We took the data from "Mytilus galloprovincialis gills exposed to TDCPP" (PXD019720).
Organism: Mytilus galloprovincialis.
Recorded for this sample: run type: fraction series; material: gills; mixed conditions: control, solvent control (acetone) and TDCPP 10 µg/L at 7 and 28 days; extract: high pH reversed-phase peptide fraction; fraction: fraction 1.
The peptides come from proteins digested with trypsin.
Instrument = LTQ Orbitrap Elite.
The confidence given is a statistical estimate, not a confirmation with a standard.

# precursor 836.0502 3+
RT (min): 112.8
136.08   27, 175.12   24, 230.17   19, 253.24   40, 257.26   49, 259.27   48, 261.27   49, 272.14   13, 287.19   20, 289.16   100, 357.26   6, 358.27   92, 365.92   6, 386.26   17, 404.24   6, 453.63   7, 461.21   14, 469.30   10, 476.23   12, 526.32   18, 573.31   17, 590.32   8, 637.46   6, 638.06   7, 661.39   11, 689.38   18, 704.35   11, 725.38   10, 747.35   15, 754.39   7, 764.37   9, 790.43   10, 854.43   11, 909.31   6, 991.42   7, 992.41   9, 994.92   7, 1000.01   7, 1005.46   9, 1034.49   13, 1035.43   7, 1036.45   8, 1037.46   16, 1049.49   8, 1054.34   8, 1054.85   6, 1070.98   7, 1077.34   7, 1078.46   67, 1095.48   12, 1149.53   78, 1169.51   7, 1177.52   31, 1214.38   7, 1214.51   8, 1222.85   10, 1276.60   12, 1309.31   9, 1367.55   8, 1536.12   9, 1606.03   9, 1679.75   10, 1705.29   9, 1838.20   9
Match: [TMT6plex]-GVM[Oxidation]GYTEDDVVSEDFRGDNR
Estimated confidence: strong
Alternative assignments: none
Mods: a TMT 6/10/11-plex tag on the N-terminus and oxidation on M3
Error: +0.3 ppm
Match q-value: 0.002
Taxon: Mytilus galloprovincialis
Measured neutral mass: 2505.129 Da
Residues the ladder does not order: M3-G4, Y5-T6, E7-V11, S12-D14, F15-R16, G17-D18
Peak annotations:
| m/z | ion |
|---|---|
| 289.16 | y_2 |
| 358.27 | a_2 |
| 1149.53 | b_9-CH4SO |
| 1078.46 | y_9-NH3 |
| 1177.52 | y_10-NH3 |
| 136.08 | imm. Y |
| 175.12 | y_1 |
| 287.19 | b_1 |
| 230.17 | tag ion |
| 526.32 | b_4-CH4SO |
| 689.38 | b_5-CH4SO |
| 386.26 | b_2 |
| 747.35 | y_6-NH3 |
| 461.21 | y_4 |
| 272.14 | y_2-NH3 |
| 476.23 | DFRG internal |
| 1276.60 | y_11-NH3 |
| 1095.48 | y_9 |
| 854.43 | b_6 |
| 469.30 | b_3-CH4SO |
| 790.43 | b_6-CH4SO |
| 764.37 | y_6 |
| 590.32 | b_4 |
| 991.42 | y_8-NH3 |